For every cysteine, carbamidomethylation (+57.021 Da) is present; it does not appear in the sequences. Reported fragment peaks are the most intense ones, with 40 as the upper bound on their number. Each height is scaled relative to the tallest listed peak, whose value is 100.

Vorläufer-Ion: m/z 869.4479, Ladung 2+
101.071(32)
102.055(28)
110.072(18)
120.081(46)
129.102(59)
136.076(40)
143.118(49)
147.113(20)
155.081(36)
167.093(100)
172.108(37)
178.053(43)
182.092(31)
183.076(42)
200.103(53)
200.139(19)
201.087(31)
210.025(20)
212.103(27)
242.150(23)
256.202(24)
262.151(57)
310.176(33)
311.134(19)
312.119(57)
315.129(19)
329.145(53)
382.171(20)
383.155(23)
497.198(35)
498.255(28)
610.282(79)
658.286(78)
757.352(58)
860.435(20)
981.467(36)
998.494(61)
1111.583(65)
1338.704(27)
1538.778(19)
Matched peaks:
147.113	y_1+
310.176	y_2+
498.255	y_4+
658.286	y_5+
757.352	y_6+
998.494	y_8+
1111.583	y_9+
1338.704	y_11+
1538.778	y_13+
200.103	b_2+
329.145	b_3+
129.102	y_1-H2O+
981.467	y_8-NH3+
182.092	b_2-H2O+
183.076	b_2-NH3+
311.134	b_3-H2O+
312.119	b_3-NH3+
382.171	b_4-H2O+
383.155	b_4-NH3+
497.198	b_5-NH3+
610.282	b_6-NH3+
101.071	a_1+
172.108	a_2+
860.435	parent-H2O++
201.087	internal AE
242.150	internal LQ
315.129	internal EAN
102.055	E immonium
136.076	Y immonium
Best hit: QAEANLLQLVCSTYK - confident
Theoretical neutral mass: 1736.8767 Da
Mass error: +2.6 ppm
Explained intensity: 72%
Precursor neutral mass: 1736.881 Da

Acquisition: Organism of origin: Macrostomum lignano. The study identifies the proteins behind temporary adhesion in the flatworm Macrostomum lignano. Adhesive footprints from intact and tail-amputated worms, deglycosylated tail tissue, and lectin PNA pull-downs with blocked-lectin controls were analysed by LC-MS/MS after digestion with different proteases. Sample conditions: strain: DV1; material: adhesive footprints. The digestion used trypsin. For these measurements the instrument was Q Exactive and fragmentation was done by HCD.